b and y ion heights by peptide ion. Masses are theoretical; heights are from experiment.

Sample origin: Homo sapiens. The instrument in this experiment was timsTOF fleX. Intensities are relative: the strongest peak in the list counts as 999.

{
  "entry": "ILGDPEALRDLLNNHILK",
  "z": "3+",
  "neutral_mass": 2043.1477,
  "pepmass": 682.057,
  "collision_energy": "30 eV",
  "productMz": [284.197,399.224,674.907,696.356,710.425,738.426,823.473,836.444,880.986,909.497,964.594,966.039,1080.568,1193.652,1348.806],
  "height": [172,141,124,93,154,59,278,149,99,999,133,406,112,21,93],
  "ann": ["b3+","b4+","y11++","b7+","y12++","y6+","y14++","b15++","y15++","y16++","y8+","y17++","b10+","b11+","y11+"]
}

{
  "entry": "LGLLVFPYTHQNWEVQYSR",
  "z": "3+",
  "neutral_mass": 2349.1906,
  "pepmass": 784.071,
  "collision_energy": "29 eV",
  "productMz": [284.197,397.281,484.235,496.349,553.273,571.324,643.418,652.341,724.339,781.384,785.414,854.397,927.932,963.499,977.466,1004.582,1034.008,1081.506,1090.550],
  "height": [84,612,211,697,310,682,260,352,577,295,767,943,450,295,999,218,506,373,260],
  "ann": ["b3+","b4+","y7++","b5+","y4+","b10++","b6+","y5+","y11++","y6+","b13++","y13++","y14++","b16++","y15++","b9+","y16++","y8+","y17++"]
}

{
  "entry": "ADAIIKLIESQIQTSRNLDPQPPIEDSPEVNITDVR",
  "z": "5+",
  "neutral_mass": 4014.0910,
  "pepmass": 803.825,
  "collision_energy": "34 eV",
  "productMz": [371.193,490.262,527.811,717.389,792.399,838.540,1129.585],
  "height": [999,719,987,938,621,695,353],
  "ann": ["b4+","y4+","b10++","y6+","y14++","b8+","y10+"]
}

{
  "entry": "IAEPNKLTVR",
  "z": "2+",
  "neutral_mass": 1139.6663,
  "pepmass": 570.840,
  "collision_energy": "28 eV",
  "productMz": [375.235,488.319,616.414,653.362,730.457,827.510,867.493,956.552,1027.589],
  "height": [999,133,786,146,533,759,626,853,759],
  "ann": ["y3+","y4+","y5+","b6+","y6+","y7+","b8+","y8+","y9+"]
}

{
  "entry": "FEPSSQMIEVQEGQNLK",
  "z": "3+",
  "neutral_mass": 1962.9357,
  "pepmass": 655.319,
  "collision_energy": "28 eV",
  "productMz": [277.118,374.171,374.240,458.248,502.298,522.770,548.235,559.320,676.294,688.362,807.334,816.421,844.420,915.489,920.418,1044.532,1049.461,1148.529,1157.616],
  "height": [448,620,379,723,517,439,267,853,913,396,267,999,620,612,422,542,198,319,405],
  "ann": ["b2+","b3+","y3+","y8++","y4+","y9++","b5+","y5+","b6+","y6+","b7+","y7+","y15++","y8+","b8+","y9+","b9+","b10+","y10+"]
}

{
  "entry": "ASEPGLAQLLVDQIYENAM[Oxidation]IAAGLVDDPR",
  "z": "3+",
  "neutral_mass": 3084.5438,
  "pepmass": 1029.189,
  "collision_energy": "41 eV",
  "productMz": [442.193,555.277,601.294,744.362,754.373,771.400,825.893,842.437,867.457,913.474,980.541,1026.558,1079.609,1358.673],
  "height": [624,412,362,737,462,999,887,437,712,137,312,275,687,749],
  "ann": ["b5+","b6+","y5+","y14++","b8+","y7+","y15++","y8+","b9+","y9+","b10+","y10+","b11+","y13+"]
}

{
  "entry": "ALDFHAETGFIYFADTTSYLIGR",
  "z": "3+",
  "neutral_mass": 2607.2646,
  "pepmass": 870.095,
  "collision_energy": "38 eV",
  "productMz": [545.254,548.785,601.796,621.372,655.320,683.327,708.404,756.862,809.452,849.894,862.438,885.410,900.417,910.499,942.432,1025.526,1089.500,1096.563,1202.584,1243.632,1512.716],
  "height": [746,819,963,650,999,650,903,361,831,650,650,265,638,819,301,686,842,132,518,217,241],
  "ann": ["b10++","y10++","b11++","y5+","b6+","b12++","y6+","b13++","y7+","b15++","y15++","b8+","b16++","y8+","b9+","y9+","b10+","y10+","b11+","y11+","b13+"]
}